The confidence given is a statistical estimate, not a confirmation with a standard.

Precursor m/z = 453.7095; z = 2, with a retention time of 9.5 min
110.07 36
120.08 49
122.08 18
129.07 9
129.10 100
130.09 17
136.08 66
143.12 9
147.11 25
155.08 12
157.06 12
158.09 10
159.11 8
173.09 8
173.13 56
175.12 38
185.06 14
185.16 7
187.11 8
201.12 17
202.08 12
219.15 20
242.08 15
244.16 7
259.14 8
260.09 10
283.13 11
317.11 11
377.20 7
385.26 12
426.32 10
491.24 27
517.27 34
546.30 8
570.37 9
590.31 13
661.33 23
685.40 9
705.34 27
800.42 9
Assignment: SNDVNAMR
Probability: 99%
Modifications: none | Chemical formula: C34H59N13O14S | Error: +2.1 ppm | Share of listed intensity explained: 20% | Measured neutral mass: 905.404 Da | Cleavage: one end was not made by the enzyme
Fragment ions: 158.09: y1-NH3, 175.12: y1, 185.06: b2-NH3, 202.08: b2, 317.11: b3, 377.20: y3, 491.24: y4, 590.31: y5, 705.34: y6

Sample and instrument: The enzyme used for digestion was trypsin. Tandem mass spectra were obtained on Orbitrap Exploris 480 by means of HCD fragmentation.